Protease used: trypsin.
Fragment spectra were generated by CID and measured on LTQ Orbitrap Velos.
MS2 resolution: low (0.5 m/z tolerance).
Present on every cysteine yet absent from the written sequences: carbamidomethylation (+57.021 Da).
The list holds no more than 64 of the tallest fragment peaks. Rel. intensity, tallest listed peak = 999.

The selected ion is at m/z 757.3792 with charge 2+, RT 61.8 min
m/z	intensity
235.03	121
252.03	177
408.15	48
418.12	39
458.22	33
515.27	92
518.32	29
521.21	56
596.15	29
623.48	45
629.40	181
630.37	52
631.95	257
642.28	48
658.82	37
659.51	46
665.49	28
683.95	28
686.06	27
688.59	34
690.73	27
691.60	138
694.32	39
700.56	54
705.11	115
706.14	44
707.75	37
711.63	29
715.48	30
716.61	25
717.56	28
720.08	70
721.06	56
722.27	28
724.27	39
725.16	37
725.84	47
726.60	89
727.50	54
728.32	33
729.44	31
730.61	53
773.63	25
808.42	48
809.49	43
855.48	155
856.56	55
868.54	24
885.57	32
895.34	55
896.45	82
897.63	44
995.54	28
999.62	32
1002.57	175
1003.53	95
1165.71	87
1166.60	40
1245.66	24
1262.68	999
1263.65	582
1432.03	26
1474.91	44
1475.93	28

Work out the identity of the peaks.
* 235.03 = b2-NH3
* 252.03 = b2
* 458.22 = y4
* 515.27 = y5
* 629.40 = y6
* 630.37 = y6 iso1
* 631.95 = y11++
* 642.28 = b5-NH3
* 691.60 = y12-H2O++
* 700.56 = y12++
* 855.48 = y8
* 856.56 = y8 iso1
* 868.54 = b7-NH3
* 885.57 = b7
* 999.62 = b8
* 1002.57 = y9
* 1003.53 = y9 iso1
* 1165.71 = y10
* 1166.60 = y10 iso1
* 1245.66 = y11-NH3
* 1262.68 = y11
* 1263.65 = y11 iso1

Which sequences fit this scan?
1) NHPYFLINGGPER, probability 0.99

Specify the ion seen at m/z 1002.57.
m/z 1002.57 is labelled y9, which refers to the last 9 residues (FLINGGPER), charge 1+.

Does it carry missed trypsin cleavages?
No missed sites.